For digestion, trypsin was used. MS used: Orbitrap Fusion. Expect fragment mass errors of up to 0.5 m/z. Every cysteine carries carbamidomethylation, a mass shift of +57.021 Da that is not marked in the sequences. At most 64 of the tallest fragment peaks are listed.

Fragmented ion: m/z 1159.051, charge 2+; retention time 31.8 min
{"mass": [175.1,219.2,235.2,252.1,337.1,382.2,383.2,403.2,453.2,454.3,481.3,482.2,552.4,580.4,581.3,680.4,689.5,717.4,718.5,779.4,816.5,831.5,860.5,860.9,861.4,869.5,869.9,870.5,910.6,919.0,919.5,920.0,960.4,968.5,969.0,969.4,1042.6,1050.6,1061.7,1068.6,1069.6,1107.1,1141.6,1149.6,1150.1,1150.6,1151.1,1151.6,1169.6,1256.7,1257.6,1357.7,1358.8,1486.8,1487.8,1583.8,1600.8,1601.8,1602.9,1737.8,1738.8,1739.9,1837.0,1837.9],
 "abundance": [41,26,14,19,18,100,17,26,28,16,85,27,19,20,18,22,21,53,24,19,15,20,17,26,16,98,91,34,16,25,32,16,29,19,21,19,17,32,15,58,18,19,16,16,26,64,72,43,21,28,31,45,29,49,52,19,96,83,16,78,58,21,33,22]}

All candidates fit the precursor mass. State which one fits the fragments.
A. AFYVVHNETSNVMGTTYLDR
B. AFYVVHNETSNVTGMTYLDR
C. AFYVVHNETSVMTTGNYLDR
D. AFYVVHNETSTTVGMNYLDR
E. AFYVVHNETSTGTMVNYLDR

Answer E: AFYVVHNETSTGTMVNYLDR. Counting the matched b and y ions gives 20 for A, 20 for B, 22 for C, 22 for D and 24 for E.

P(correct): 99%
Peak annotations:
y1 +R 175.1
y3 +LD 403.2
y5 +NY 680.4
y6 +V 779.4
y7 +M 910.6
y9 +GT 1068.6
y10 +T 1169.6
y11 +S 1256.7
y12 +T 1357.7
y13 +E 1486.8
y14 +N 1600.8
y15 +H 1737.8
y15^2 869.5
y16 +V 1837.0
y16^2 919.0
y17^2 +V 968.5
b2 +AF 219.2
b3 +Y 382.2
b4 +V 481.3
b5 +V 580.4
b6 +H 717.4
b7 +N 831.5
b8 +E 960.4
b9 +T 1061.7
y14-NH3 1583.8
y15-H2O^2 860.5
a4 453.2
a5 552.4
a6 689.5
prec-H2O^2 1150.1
b3 isotope 383.2
b4 isotope 482.2
b6 isotope 718.5
y9 isotope 1069.6
y12 isotope 1358.8
y13 isotope 1487.8
y14 isotope 1601.8
y15 isotope 1738.8
y16 isotope 1837.9